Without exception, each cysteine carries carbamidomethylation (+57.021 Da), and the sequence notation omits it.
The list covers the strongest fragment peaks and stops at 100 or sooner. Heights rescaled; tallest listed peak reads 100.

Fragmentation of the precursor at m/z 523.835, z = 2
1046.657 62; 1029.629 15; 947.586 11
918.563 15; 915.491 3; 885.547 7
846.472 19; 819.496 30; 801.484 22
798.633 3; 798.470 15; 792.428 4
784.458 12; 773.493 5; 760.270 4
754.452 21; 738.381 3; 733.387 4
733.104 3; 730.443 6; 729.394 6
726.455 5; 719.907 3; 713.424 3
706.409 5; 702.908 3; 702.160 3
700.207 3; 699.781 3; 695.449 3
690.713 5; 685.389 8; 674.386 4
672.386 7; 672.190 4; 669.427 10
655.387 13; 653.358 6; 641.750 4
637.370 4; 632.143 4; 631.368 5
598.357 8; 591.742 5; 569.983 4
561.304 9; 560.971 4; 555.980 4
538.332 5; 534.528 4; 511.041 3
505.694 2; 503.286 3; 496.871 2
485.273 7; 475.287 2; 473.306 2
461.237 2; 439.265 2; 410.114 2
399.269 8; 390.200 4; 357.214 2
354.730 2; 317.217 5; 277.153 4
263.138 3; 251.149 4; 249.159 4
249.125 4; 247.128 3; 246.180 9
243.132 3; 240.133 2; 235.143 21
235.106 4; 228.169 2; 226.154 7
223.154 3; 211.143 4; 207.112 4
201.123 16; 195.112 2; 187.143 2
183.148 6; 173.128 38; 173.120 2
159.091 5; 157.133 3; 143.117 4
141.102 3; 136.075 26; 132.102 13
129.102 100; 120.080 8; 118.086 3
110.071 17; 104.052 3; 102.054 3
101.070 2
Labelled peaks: Imm-E (102.054); y1 (118.086); Imm-F (120.080); b2-NH3 (211.143); b2 (228.169); y2 (246.180); y3 (317.217); b6-NH3^2+ (357.214); y6 (706.409); b6-NH3 (713.424); b6 (730.443); a7 (773.493); b7-NH3 (784.458); b7 (801.484); y7 (819.496); y8 (918.563); prec (1046.657)
Assignment: KVLEFLAKV, near certain, 99%
Matched intensity: 24% | Measured neutral mass: 1045.655 Da | Residues whose order the peaks leave open: E4-L6

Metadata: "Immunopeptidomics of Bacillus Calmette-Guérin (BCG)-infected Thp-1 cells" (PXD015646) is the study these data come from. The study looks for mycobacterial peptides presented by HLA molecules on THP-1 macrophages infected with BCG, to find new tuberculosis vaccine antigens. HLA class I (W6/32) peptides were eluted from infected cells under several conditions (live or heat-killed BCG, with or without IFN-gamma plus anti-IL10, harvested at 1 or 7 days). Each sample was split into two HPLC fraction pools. These are peptides measured without any protease digest. Instrument: Orbitrap Fusion Lumos.